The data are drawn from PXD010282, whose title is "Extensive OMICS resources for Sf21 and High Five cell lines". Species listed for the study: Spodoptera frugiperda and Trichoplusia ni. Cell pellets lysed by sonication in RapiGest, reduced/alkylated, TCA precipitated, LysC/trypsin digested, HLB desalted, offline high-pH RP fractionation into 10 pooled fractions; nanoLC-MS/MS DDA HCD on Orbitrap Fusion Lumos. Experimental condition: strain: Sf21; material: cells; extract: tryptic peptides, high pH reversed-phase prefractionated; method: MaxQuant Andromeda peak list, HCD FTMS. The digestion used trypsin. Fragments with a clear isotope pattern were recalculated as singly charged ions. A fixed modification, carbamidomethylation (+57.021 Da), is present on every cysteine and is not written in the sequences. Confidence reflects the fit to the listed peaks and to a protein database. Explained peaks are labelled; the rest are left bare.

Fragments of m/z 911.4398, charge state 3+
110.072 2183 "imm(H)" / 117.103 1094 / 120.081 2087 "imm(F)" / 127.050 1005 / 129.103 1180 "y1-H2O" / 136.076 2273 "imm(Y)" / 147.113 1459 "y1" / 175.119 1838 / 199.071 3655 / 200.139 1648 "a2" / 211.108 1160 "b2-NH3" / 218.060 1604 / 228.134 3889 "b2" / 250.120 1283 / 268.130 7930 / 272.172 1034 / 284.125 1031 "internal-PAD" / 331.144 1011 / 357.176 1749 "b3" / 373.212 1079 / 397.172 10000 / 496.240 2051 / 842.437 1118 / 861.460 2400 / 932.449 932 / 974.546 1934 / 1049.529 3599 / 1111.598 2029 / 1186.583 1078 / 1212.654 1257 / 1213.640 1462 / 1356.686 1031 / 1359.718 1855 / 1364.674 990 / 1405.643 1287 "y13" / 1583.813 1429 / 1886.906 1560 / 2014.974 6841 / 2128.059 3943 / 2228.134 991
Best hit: VQEAGPADFAVIESEVEAGHYDTVAK
Confidence: low
Could also be: none found
Precursor neutral mass: 2731.298 Da